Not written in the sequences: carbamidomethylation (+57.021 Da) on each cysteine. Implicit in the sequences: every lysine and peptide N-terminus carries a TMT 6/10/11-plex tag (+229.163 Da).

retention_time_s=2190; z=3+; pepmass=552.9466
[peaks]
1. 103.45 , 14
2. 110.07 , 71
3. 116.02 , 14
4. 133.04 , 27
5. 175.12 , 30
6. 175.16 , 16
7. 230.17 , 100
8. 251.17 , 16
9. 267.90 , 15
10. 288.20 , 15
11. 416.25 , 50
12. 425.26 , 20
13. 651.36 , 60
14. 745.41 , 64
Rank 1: WLTDTCPEHLR - 99%
Monoisotopic mass: 1655.8293 Da
Precursor mass error: -6.8 ppm
Bond coverage: 6 of 10
Source protein: Tetraspanin (cd81a, Q6PFU1)
Residues: 174-184
Taxon: Danio rerio
Observed mass: 1655.818 Da
Fragment assignments:
- 110.07: Imm-H
- 133.04: Imm-C(cam)
- 175.12: y1+
- 230.17: tag ion
- 288.20: y2+
- 416.25: b1+
- 425.26: y3+
- 651.36: y5+
- 745.41: b4+

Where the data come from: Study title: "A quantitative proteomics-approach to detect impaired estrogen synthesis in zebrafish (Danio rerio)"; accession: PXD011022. Species sampled: Danio rerio. Sample details: material: testis; time: 21 days exposure. The digest was prepared with trypsin. Instrument = Q Exactive.